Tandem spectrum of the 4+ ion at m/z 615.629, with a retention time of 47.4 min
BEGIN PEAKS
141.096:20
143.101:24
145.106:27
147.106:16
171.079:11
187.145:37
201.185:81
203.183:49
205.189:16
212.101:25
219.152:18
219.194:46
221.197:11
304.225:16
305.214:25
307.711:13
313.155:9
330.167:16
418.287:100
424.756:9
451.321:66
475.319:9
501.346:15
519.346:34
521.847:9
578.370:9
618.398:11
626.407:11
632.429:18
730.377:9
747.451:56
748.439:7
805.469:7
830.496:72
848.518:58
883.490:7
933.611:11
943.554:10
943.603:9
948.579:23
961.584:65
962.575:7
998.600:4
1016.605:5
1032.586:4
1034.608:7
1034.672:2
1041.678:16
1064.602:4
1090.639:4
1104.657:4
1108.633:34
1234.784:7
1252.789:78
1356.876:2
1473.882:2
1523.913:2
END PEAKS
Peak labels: 451.321 y1; 1041.678 y4; 578.370 y5^2+; 1252.789 y6; 519.346 b2; 632.429 b3; 747.451 b4; 848.518 b5; 961.584 b6; 1234.784 y6-H2O; 962.575 y12-NH3^2+; 830.496 b5-H2O; 1090.639 b7-H2O; 330.167 internal TLD; 305.214 tag ion
Assignment: [iTRAQ8plex]-LTLDTIFVPNTGK[iTRAQ8plex]K[iTRAQ8plex]
Estimated probability: 0.99
Other possibilities: none
Modified residues: an iTRAQ 8-plex tag on the N-terminus, an iTRAQ 8-plex tag on K13 and an iTRAQ 8-plex tag on K14
Elemental formula: C92[13C]21H191N26[15N]3O30
Theoretical neutral mass: 2458.4927 Da
Bonds covered: 9 of 13
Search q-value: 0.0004
Source protein: Non-selective voltage-gated ion channel VDAC3 (VDAC3, Q9Y277)
Location: 97-110
Taxon: Homo sapiens
Precursor neutral mass: 2458.487 Da
Residues whose order the peaks leave open: L1-T2, F7-V8, T11-K13

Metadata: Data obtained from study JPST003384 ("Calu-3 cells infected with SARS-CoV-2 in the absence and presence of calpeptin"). Species sampled: Homo sapiens. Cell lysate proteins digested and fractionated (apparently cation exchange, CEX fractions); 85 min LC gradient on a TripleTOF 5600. The sample: strain: Calu-3; material: cells. Digestion enzyme: trypsin. The spectra were recorded on TripleTOF 5600.